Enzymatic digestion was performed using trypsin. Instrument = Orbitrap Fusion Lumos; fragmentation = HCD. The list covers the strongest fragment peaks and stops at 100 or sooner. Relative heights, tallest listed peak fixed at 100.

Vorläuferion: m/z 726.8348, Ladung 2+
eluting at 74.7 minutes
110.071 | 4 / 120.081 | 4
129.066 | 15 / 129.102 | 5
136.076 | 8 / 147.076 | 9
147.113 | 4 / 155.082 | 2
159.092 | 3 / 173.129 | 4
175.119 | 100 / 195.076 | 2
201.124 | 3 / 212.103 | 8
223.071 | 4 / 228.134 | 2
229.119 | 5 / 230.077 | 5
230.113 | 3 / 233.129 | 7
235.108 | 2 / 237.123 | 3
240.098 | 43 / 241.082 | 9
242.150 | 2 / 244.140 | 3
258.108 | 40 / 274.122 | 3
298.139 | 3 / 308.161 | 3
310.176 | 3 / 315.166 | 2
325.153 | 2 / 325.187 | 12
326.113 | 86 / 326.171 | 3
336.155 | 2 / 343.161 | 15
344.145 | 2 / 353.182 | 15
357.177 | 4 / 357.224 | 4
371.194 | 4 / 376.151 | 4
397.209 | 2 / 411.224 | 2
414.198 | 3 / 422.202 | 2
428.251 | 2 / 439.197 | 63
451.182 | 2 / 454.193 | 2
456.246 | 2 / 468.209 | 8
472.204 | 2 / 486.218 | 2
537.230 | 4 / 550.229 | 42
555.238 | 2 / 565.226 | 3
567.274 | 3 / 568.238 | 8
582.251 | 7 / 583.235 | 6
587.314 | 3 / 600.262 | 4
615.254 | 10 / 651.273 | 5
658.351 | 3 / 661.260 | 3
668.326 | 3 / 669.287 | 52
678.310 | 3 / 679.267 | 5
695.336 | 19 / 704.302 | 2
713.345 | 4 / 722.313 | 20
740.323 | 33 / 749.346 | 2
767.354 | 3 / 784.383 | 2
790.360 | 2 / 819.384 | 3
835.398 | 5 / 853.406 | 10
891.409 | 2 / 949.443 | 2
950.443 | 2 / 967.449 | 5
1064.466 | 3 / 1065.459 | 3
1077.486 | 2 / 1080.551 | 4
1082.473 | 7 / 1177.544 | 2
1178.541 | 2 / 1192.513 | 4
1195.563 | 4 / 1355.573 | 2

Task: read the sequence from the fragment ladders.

A neutral mass of 1451.655 Da follows from the precursor at m/z 726.8348 with charge 2+.

y ladder, starting at 19.018 for water plus a proton, read from the C-terminus:
y1 175.119: +156.101 = R
y2 326.113: +150.994 = C(+47.98)
y3 439.197: +113.084 = L/I
y4 568.238: +129.041 = E
y5 669.287: +101.049 = T
y6 740.323: +71.036 = A
y7 853.406: +113.083 = L/I
y8 967.449: +114.043 = N
y9 1082.473: +115.024 = D
y10 1195.563: +113.090 = L/I
Spacing between the final y ion and MH+: 257.10 = possibly A + W, or C(+57.02) + P, or E + Q

b series, read from the N-terminus, starting from a proton (1.007):
b2 258.108: +257.101 = possibly A + W, or C(+57.02) + P, or E + Q
b3 371.194: +113.086 = L/I
b4 486.218: +115.024 = D
b5 600.262: +114.044 = N
b6 713.345: +113.083 = L/I
b7 784.383: +71.038 = A

Result: {257.101}LDNLATELC[Trioxidation]R, incomplete where a mass is shown. Any L could be I.

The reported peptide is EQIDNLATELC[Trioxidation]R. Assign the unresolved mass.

- EQ: calculated 257.101, observed 257.101
The peptide's calculated mass is 1451.656 Da.

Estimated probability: 90%
Identified fragments:
175.119 y(1)
326.113 y(2)
439.197 y(3)
568.238 y(4)
669.287 y(5)
740.323 y(6)
853.406 y(7)
967.449 y(8)
1082.473 y(9)
1195.563 y(10)
258.108 b(2)
371.194 b(3)
486.218 b(4)
600.262 b(5)
713.345 b(6)
784.383 b(7)
550.229 y(4)-H2O
651.273 y(5)-H2O
722.313 y(6)-H2O
835.398 y(7)-H2O
949.443 y(8)-H2O
1064.466 y(9)-H2O
1065.459 y(9)-NH3
1177.544 y(10)-H2O
1178.541 y(10)-NH3
240.098 b(2)-H2O
241.082 b(2)-NH3
353.182 b(3)-H2O
468.209 b(4)-H2O
582.251 b(5)-H2O
583.235 b(5)-NH3
695.336 b(6)-H2O
767.354 b(7)-NH3
230.113 a(2)
201.124 internal ID-CO
228.134 internal NL
229.119 internal ID
230.077 internal DN
242.150 internal QI
343.161 internal IDN
357.177 internal QID
414.198 internal DNLA
456.246 internal IDNL
950.443 y(8)-H2O iso1